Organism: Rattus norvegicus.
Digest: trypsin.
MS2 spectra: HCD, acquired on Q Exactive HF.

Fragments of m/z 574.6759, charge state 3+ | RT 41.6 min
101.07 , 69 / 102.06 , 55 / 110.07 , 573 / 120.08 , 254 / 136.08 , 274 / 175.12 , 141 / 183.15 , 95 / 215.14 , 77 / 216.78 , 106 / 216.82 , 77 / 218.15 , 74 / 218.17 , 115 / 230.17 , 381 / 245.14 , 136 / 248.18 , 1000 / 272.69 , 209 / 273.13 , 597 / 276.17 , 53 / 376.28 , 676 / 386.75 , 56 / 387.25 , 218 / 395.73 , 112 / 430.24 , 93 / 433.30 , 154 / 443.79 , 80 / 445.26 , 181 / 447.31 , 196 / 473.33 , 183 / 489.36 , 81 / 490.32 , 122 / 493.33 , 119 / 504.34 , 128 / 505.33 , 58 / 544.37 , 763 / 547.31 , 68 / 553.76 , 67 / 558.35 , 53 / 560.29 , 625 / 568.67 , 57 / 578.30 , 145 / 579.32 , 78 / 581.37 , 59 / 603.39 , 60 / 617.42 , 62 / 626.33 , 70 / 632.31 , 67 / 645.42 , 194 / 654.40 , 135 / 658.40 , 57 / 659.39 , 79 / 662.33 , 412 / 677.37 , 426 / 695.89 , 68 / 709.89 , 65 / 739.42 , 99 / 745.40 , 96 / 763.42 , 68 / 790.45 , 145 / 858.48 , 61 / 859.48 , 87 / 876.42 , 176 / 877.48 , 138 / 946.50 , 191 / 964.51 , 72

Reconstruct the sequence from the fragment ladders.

With m/z 574.6759 and charge 3+, the precursor has a neutral mass of 1721.006 Da.

y fragments, read from the C-terminus, starting with one water and one proton (19.018):
y1 376.28: +357.26 = K(+229.16)
y2 447.31: +71.03 = A
y3 544.37: +97.06 = P
y4 645.42: +101.05 = T
Last y -> MH+ (whole peptide): 1076.59 = a gap of unknown composition

The b series goes from the N-terminus, and its starting value is a proton (1.007):
b? 578.30: +577.29 = a gap of unknown composition
b? 677.37: +99.07 = V
b? 790.45: +113.08 = L/I
b? 877.48: +87.03 = S
b? 964.51: +87.03 = S

From b 964.51, y 645.42 and the neutral mass: 113.09 = L/I

Sequence with mass gaps: [577.29 Da]VLSSLTPAK(tmt). Mass does not tell L from I, so L stands for either.

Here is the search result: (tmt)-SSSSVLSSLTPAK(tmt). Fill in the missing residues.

(tmt)-SSSS weighs 577.291, for the gap of 577.29.
The whole peptide comes to 1720.998 Da, against 1721.006 measured.

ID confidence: confident
Peak identities:
mz,ion
230.17,intact tag
272.69,y3 2+
376.28,y1
447.31,y2
544.37,y3
560.29,b4-H2O
568.67,precursor-H2O 3+
578.30,b4
645.42,y4
677.37,b5
790.45,b6
859.48,b7-H2O
877.48,b7
946.50,b8-H2O
964.51,b8